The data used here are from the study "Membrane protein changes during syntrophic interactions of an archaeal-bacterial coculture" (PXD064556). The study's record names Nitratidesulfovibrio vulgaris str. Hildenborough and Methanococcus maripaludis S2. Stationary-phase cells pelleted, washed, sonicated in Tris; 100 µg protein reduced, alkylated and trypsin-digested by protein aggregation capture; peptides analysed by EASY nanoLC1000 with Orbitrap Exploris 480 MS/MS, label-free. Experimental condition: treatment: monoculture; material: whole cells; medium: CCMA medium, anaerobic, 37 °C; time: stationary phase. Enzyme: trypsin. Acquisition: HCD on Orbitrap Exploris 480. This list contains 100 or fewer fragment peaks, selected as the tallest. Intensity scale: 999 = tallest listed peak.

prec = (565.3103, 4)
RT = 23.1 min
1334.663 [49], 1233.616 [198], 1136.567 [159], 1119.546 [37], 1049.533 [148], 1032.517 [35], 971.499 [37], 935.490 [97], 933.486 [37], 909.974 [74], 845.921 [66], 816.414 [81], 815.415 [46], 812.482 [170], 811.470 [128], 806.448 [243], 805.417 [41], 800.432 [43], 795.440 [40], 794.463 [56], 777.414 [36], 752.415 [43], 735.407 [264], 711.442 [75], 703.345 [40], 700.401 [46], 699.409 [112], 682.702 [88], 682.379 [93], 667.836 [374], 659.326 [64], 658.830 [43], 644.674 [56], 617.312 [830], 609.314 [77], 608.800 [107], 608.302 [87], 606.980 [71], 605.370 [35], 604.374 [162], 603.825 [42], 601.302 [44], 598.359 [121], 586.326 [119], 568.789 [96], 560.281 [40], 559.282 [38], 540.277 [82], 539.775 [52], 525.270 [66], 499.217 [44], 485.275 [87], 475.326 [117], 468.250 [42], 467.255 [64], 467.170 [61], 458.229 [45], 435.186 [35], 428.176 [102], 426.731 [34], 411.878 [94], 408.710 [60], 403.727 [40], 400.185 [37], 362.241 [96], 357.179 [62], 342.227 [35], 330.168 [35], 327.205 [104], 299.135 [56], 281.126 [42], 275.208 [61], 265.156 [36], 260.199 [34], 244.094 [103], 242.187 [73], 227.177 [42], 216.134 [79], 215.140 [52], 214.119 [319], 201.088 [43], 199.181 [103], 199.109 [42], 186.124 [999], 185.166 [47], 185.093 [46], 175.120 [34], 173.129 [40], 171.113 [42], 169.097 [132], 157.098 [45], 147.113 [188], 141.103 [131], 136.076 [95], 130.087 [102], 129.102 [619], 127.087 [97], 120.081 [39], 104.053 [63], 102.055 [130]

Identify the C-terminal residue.
K, that is, lysine.

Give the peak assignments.
147.113: y1
275.208: y2
362.241: y3
475.326: y4
604.374: y5
735.407: y6
806.448: y7
403.727: y7++
935.490: y8
468.250: y8++
1049.533: y9
525.270: y9++
1136.567: y10
568.789: y10++
1233.616: y11
617.312: y11++
411.878: y11+++
1334.663: y12
667.836: y12++
845.921: y15++
909.974: y16++
606.980: y16+++
644.674: y17+++
214.119: b2
327.205: b3
811.470: b7
129.102: y1-H2O
130.087: y1-NH3
1119.546: y10-NH3
608.302: y11-H2O++
608.800: y11-NH3++
658.830: y12-H2O++
659.326: y12-NH3++
186.124: a2
157.098: int. PS-CO
171.113: int. TP-CO
185.093: int. PS
199.109: int. TP
199.181: int. IL-CO
201.088: int. EA
215.140: int. IT
216.134: int. SK
227.177: int. IL
242.187: int. LK
244.094: int. NE
281.126: int. PSN-H2O
299.135: int. PSN
330.168: int. ELS
357.179: int. NEI
400.185: int. TPSN
428.176: int. PSNE
458.229: int. NEIT
485.275: int. LKNE
499.217: int. PSNEA
102.055: Imm-E
104.053: Imm-M

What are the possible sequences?
NVILKNEITPSNEAMELSKK - near certain, 99%

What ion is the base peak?
The ion a2 accounts for m/z 186.124: the first 2 residues (NV), charge 1+, minus CO.

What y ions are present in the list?
y1, y2, y3, y4, y5, y6, y7, y8, y9, y10, y11, y12, y15, y16 and y17.